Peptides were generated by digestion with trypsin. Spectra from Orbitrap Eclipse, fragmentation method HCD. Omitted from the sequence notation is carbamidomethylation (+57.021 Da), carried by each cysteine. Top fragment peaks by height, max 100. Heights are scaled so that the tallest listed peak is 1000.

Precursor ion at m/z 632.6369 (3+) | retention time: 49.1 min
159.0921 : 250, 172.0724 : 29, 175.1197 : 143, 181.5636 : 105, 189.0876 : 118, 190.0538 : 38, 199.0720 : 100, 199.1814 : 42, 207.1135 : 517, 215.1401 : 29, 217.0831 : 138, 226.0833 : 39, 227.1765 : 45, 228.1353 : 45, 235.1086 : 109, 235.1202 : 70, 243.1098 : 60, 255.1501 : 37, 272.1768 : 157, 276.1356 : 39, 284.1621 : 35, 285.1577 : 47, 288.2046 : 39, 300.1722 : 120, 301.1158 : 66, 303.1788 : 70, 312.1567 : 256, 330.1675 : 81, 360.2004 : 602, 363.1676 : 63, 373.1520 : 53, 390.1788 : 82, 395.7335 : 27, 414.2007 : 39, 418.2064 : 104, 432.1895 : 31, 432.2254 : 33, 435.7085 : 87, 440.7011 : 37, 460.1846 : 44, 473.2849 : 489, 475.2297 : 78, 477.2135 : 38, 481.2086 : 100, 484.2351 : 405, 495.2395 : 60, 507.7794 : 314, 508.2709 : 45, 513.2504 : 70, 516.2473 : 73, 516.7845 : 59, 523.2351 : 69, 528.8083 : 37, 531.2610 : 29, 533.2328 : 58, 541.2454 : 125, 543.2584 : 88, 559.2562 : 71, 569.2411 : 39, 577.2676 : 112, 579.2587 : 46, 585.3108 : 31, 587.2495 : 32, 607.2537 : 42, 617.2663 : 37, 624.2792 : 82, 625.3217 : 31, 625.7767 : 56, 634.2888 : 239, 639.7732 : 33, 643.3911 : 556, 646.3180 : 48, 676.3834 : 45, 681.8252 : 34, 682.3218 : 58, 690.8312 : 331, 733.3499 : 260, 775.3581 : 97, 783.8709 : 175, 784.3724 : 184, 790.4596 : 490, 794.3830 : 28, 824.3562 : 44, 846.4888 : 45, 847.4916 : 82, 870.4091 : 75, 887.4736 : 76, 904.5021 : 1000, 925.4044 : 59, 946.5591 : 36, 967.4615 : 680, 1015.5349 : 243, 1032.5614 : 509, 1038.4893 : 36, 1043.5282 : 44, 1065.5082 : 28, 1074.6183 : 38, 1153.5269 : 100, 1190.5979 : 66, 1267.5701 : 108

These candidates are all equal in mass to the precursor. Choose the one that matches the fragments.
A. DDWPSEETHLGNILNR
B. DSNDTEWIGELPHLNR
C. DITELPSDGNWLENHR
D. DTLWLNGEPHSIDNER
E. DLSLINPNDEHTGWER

Answer: D, DTLWLNGEPHSIDNER. Matching the b and y ions to the spectrum gives 1 for A, 1 for B, 4 for C, 18 for D and 1 for E.

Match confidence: almost certain
Matched peaks:
- W immonium, 159.0921
- y1, 175.1197
- a2, 189.0876
- b2-H2O, 199.0720
- b2, 217.0831
- internal-LNG, 285.1577
- internal-NGE, 301.1158
- b3-H2O, 312.1567
- b3, 330.1675
- internal-LNGE, 414.2007
- y3, 418.2064
- y7^2+, 435.7085
- y8-H2O^2+, 475.2297
- y8^2+, 484.2351
- b4, 516.2473
- y4, 533.2328
- y10^2+, 577.2676
- y11-NH3^2+, 625.7767
- y11^2+, 634.2888
- y5, 646.3180
- y12-H2O^2+, 681.8252
- y12-NH3^2+, 682.3218
- y12^2+, 690.8312
- y6, 733.3499
- y13-NH3^2+, 775.3581
- y13^2+, 783.8709
- y13^2+ iso1, 784.3724
- y7, 870.4091
- y8, 967.4615
- y10, 1153.5269
- y11, 1267.5701